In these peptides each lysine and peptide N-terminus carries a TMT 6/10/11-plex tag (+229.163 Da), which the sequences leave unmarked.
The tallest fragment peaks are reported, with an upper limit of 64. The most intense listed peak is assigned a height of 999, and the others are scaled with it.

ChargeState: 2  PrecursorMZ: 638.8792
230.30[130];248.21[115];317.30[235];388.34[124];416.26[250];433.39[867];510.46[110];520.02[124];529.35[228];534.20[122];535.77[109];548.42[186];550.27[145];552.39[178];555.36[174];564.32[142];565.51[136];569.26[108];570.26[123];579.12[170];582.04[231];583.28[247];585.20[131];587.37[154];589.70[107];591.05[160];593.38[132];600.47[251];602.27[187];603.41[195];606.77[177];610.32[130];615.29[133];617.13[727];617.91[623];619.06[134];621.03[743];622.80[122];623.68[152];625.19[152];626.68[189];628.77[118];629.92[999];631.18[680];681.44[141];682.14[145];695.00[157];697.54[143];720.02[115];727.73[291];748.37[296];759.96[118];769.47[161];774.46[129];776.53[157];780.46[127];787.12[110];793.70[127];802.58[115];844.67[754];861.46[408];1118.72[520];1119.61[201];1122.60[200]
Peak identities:
| m/z | ion |
|---|---|
| 317.30 | b1+ |
| 388.34 | a2+ |
| 416.26 | b2+ |
| 433.39 | y2+ |
| 529.35 | b3+ |
| 548.42 | y3+ |
| 600.47 | b4+ |
| 629.92 | prec-H2O++ |
| 748.37 | y5+ |
| 844.67 | b6+ |
| 861.46 | y6+ |
Putative peptide: SVIAEDGK [high]
PTMs: only the fixed ones | Theoretical neutral mass: 1275.7440 Da | Precursor neutral mass: 1275.744 Da

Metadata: The digest was prepared with trypsin. Note that the data were acquired on Orbitrap Fusion Lumos with CID fragmentation. Fragment m/z values are accurate only to about 0.5.